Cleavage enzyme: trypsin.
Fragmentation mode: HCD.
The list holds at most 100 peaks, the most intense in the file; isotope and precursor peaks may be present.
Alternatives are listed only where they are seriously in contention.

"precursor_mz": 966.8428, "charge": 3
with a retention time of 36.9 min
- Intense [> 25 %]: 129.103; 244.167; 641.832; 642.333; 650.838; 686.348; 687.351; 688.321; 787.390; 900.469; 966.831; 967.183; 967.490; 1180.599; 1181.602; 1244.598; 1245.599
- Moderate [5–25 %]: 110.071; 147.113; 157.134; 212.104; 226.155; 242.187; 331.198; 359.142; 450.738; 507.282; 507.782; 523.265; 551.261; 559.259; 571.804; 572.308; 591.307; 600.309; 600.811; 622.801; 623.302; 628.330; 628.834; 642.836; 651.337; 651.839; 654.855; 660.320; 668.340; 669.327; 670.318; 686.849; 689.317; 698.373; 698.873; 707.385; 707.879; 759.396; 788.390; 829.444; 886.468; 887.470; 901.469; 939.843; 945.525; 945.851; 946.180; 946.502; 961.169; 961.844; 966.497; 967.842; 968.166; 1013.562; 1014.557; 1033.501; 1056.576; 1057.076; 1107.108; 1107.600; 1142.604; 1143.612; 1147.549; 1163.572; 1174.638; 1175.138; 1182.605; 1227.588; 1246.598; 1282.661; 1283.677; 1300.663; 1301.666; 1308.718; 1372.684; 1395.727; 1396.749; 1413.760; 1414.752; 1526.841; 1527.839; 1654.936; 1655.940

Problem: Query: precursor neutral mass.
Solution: It comes to 2897.507 Da, via (m/z − 1.00728) × 3.

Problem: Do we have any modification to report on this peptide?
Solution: Yes, oxidation on M18.

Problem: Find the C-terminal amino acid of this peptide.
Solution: That is lysine (K).

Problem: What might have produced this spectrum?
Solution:
1. ALNDHHVLLEGTLLKPNM(ox)VTPGSNSPK (99%)

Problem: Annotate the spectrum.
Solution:
  129.103 y1-H2O
  641.832 b12-H2O++
  1244.598 y12
  686.348 y7
  787.390 b7
  1180.599 y12-CH4SO
  244.167 y2
  642.333 b12-H2O++ 13C
  1245.599 y12 13C
  1181.602 y12-CH4SO 13C
  687.351 y7 13C
  650.838 b12++
  688.321 b6
  900.469 b8
  1013.562 b9
  622.801 y12++
  1142.604 b10
  242.187 internal LK
  788.390 b7 13C
  1526.841 b14
  651.337 b12++ 13C
  551.261 b5
  1282.661 b12-H2O
  523.265 a5
  571.804 b10++
  1413.760 b13
  1143.612 b10 13C
  1527.839 b14 13C
  623.302 y12++ 13C
  110.071 imm H
  698.373 b13-H2O++
  660.320 a6
  1395.727 b13-H2O
  331.198 y3
  698.873 b13-H2O++ 13C
  901.469 b8 13C
  147.113 y1
  1246.598 y12 13C2
  886.468 y9
  226.155 y2-H2O
  572.308 b10++ 13C
  707.385 b13++
  1014.557 b9 13C
  600.811 b11++ 13C
  1300.663 b12
  642.836 b12-H2O++ 13C2
  600.309 b11++
  1414.752 b13 13C
  1182.605 y12-CH4SO 13C2
  1654.936 b15
  961.169 precursor-NH3+++
  1655.940 b15 13C
  157.134 a2
  1057.076 b19++ 13C
  1056.576 b19++
  559.259 internal PNM(ox)VT
  1301.666 b12 13C
  759.396 a7
  1227.588 y12-NH3
  212.104 internal PN
  1107.108 b20++
  1372.684 y13
  1147.549 y11
  651.839 b12++ 13C2
  507.782 b9++ 13C
  359.142 internal PNM(ox)
  1174.638 y22++
  1107.600 b20++ 13C
  450.738 b8++
  591.307 b11-H2O++
  668.340 y7-H2O
  669.327 y7-NH3
  1396.749 b13-NH3
  887.470 y9 13C
  1033.501 y10
  507.282 b9++
  670.318 b6-H2O
  1175.138 y22++ 13C

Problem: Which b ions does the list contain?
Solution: b5, b6, b7, b8, b9, b10, b11, b12, b13, b14, b15, b19 and b20.

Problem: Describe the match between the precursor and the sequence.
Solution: m/z calculated: 966.8429. Resulting error: -0.1 ppm.

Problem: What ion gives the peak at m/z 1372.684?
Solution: m/z 1372.684 is labelled y13, which refers to the last 13 residues (KPNMVTPGSNSPK), charge 1+.

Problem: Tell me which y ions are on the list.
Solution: y1, y2, y3, y7, y9, y10, y11, y12, y13 and y22.